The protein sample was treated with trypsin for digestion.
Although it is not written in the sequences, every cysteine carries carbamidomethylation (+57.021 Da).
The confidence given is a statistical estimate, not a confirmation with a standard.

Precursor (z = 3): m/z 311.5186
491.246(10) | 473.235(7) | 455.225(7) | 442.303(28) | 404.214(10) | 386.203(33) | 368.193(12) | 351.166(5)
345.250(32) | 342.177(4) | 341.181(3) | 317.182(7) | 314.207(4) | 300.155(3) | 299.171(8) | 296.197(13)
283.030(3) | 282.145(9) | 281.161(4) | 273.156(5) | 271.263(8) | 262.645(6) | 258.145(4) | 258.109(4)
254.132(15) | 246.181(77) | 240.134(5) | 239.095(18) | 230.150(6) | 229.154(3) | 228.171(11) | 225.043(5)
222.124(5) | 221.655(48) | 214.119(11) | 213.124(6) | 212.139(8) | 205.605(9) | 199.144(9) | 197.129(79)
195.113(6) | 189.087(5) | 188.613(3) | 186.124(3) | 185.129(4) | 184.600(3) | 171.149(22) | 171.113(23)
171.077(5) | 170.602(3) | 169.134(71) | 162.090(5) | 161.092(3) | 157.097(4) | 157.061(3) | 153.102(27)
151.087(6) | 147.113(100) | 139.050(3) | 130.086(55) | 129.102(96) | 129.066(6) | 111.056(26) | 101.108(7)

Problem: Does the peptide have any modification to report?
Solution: No, nothing to report.

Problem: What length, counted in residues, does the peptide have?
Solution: Peptide length = 9 residues.

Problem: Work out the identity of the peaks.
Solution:
147.113 y1 +K
246.181 y2 +V
345.250 y3 +V
442.303 y4 +P
221.655 y4++
230.150 b2 +KT
317.182 b3 +S
404.214 b4 +S
491.246 b5 +S
129.102 y1-H2O
130.086 y1-NH3
228.171 y2-H2O
229.154 y2-NH3
212.139 b2-H2O
213.124 b2-NH3
299.171 b3-H2O
300.155 b3-NH3
386.203 b4-H2O
473.235 b5-H2O
101.108 a1
161.092 int. TS-CO
169.134 int. PV-CO
171.077 int. TS-H2O
171.149 int. VV-CO
189.087 int. TS
197.129 int. PV
199.144 int. VV
296.197 int. PVV

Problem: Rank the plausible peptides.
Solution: KTSSSPVVK (0.99)

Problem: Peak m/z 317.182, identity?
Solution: m/z 317.182 is due to b3, that is, the first 3 residues (KTS), charge 1+.

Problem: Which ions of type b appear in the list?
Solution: b2, b3, b4 and b5.